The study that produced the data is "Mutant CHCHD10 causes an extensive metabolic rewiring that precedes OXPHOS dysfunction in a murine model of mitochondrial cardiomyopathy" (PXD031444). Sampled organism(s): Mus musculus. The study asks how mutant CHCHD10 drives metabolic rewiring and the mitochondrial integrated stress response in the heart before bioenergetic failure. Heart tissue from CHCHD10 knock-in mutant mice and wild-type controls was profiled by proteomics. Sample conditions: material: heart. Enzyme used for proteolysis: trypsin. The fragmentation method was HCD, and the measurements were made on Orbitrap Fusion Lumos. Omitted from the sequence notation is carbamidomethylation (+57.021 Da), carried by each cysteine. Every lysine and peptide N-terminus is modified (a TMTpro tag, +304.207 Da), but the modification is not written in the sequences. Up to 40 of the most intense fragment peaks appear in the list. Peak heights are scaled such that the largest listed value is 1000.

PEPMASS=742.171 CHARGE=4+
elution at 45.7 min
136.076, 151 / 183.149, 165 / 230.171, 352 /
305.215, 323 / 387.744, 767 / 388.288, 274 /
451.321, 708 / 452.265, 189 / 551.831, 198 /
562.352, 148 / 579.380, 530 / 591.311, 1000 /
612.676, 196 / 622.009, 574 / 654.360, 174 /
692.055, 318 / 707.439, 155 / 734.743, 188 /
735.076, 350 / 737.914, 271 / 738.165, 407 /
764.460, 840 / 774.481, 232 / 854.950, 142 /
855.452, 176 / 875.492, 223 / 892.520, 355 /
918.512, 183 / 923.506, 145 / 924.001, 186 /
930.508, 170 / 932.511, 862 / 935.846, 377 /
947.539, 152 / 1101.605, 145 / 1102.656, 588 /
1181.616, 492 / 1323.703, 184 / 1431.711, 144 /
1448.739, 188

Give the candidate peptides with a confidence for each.
VRVDEYDYSKPIQGQQK [0.99]

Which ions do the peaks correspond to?
591.311 b7++
932.511 b10++
764.460 y4+
387.744 b4++
451.321 y1+
1102.656 y7+
622.009 b10+++
579.380 y2+
1181.616 b7+
738.165 parent-NH3++++ isotope
892.520 y5+
735.076 b13+++ isotope
305.215 whole tag
692.055 b12+++
737.914 parent-NH3++++
774.481 b4+
875.492 y5-NH3+
551.831 y7++
452.265 b5++
734.743 b13+++
924.001 b10-NH3++
654.360 b11+++
707.439 y3+
136.076 imm. Y
562.352 y2-NH3+
923.506 b10-H2O++
1101.605 b13++
1431.711 b9+

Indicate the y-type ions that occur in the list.
y1, y2, y3, y4, y5 and y7.

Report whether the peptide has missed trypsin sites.
1 in total, after R2.